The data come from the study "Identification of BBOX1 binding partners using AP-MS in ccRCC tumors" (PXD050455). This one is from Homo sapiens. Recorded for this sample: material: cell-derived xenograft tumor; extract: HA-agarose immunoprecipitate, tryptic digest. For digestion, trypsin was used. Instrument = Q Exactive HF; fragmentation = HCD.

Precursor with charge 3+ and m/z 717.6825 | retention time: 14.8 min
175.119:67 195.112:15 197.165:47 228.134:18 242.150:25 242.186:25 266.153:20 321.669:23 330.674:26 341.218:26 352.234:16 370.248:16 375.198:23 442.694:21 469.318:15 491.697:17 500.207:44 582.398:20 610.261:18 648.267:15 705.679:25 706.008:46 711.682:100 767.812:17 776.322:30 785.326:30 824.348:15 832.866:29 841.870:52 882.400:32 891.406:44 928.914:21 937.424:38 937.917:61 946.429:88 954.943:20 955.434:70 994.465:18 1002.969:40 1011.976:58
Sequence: KIQVLQQQADDAEERAER with an aluminium ion in place of three protons (+23.958 Da) (unlocalised)
Confidence: 0.90
Other possibilities: none close
Neutral mass: 2150.026 Da
Peak identities: 711.682 = parent-H2O+++; 946.429 = y16-H2O++; 955.434 = y16++; 175.119 = y1; 1011.976 = y17++; 841.870 = y14++; 500.207 = y8++; 891.406 = y15++; 1002.969 = y17-H2O++; 882.400 = y15-H2O++; 776.322 = y13-H2O++; 785.326 = y13++; 832.866 = y14-H2O++; 341.218 = int IQV; 330.674 = y5++; 242.186 = b2; 242.150 = int IQ; 375.198 = y3; 321.669 = y5-H2O++; 442.694 = y7++; 266.153 = y4++; 582.398 = b5; 228.134 = int QV; 491.697 = y8-NH3++; 352.234 = b3-H2O; 370.248 = b3; 648.267 = y11-H2O++; 469.318 = b4